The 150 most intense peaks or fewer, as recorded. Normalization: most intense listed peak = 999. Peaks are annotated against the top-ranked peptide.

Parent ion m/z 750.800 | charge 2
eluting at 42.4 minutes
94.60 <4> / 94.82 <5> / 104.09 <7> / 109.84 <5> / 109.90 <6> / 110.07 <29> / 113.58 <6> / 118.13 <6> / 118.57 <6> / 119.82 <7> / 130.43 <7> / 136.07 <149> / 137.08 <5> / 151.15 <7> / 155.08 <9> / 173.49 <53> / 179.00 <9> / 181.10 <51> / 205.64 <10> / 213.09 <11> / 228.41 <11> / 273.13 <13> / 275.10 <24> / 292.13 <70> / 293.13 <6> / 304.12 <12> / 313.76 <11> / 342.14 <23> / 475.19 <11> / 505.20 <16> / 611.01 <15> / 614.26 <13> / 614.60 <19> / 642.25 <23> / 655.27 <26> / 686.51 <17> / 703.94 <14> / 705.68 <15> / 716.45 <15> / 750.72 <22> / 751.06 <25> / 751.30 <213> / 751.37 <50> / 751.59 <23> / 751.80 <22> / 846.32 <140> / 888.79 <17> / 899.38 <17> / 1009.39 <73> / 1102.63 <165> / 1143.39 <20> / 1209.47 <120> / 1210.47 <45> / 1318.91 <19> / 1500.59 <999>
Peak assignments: 342.14 -> y3, 505.20 -> y4, 846.32 -> y7, 1009.39 -> y8, 1209.47 -> y10, 292.13 -> b2, 655.27 -> b5, 275.10 -> b2-NH3, 1500.59 -> parent, 642.25 -> int. PDEYH, 110.07 -> imm(H), 136.07 -> imm(Y), 137.08 -> imm(Y) iso1, 293.13 -> b2 iso1, 1210.47 -> y10 iso1
Suggested sequence: YQAEYPDEYHGE
Estimated probability: 90%
Alternatives: none
Modified residues: none; Chemical formula: C67H85N15O25; Calculated mass: 1499.5841 Da; Share of listed intensity explained: 64%; Cleavages seen: 5 of 11

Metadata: Sample source (organism): Homo sapiens. Recorded for this sample: run type: fraction series; strain: SK-N-MC expressing HLA-A*02:01; material: cells; health: Ewing sarcoma; treatment: untreated; extract: HLA class I peptides (bb7.2 immunoprecipitation); fraction: 2. The experiment did not involve protease digestion of the sample. Acquired on Orbitrap Fusion.